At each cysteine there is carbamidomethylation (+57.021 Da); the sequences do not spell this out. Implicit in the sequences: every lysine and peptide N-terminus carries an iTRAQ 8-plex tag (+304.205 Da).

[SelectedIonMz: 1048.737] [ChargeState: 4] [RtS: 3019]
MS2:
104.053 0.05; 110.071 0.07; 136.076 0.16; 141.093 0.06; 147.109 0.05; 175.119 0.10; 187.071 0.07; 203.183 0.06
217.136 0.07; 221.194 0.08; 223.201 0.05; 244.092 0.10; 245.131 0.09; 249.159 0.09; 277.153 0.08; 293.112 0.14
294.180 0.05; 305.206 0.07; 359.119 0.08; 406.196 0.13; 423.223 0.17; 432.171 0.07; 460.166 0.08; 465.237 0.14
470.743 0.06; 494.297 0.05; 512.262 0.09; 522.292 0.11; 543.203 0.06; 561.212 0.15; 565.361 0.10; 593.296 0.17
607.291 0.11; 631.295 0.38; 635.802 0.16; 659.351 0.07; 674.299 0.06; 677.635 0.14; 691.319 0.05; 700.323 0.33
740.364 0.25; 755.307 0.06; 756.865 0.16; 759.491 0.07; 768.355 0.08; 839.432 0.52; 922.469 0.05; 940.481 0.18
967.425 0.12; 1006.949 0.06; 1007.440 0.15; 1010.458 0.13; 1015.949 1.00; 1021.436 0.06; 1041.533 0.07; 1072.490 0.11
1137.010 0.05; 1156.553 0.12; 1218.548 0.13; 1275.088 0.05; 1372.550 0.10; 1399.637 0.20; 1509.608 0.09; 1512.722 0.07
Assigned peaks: 175.119 y1 +R | 631.295 y5 | 768.355 y6 +H | 1010.458 y8 +QN | 1372.550 y11 +SCD | 1509.608 y12 +H | 755.307 y12 2+ | 967.425 y16 2+ | 1015.949 y17 2+ +P | 677.635 y17 3+ | 1072.490 y18 2+ +L | 1137.010 y19 2+ +E | 1218.548 y20 2+ +Y | 1275.088 y21 2+ +L | 465.237 b1 +C | 593.296 b3 +GA | 740.364 b4 +F | 839.432 b5 +V | 940.481 b6 +T | 1041.533 b7 +T | 1156.553 b8 +D | 1399.637 b11 +GGE | 1512.722 b12 +L | 1006.949 y17-H2O 2+ | 1007.440 y17-NH3 2+ | 922.469 b6-H2O | 187.071 int GE | 217.136 int LM-CO | 244.092 int DQ | 245.131 int LM | 249.159 int LY-CO | 277.153 int LY | 293.112 int YE | 294.180 int PPV | 359.119 int DGGE | 406.196 int LYE | 423.223 int PPVE | 522.292 int PPVEV | 659.351 int PPVEVH | 104.053 M immonium | 110.071 H immonium | 136.076 Y immonium
Sequence: CGAFVTTDGGELMLYELPPVEVHSCDQNHPCQAR
Estimated confidence: 0.99
Chemical formula: C171[13C]7H275N50[15N]O58S4
Bond coverage: 21 of 33
Source protein: Uncharacterized protein (C7M84_005657, A0A423TH11)
Location: 24-57
Residues whose order the peaks leave open: G2-A3, G9-E11, P19-V22, S24-D26, Q27-N28, P30-A33

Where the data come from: Species sampled: Penaeus vannamei. Recorded for this sample: material: hepatopancreas; treatment: white spot syndrome virus infection; time: 12 h post infection. The digesting enzyme was trypsin. The mass spectrometer was Q Exactive HF.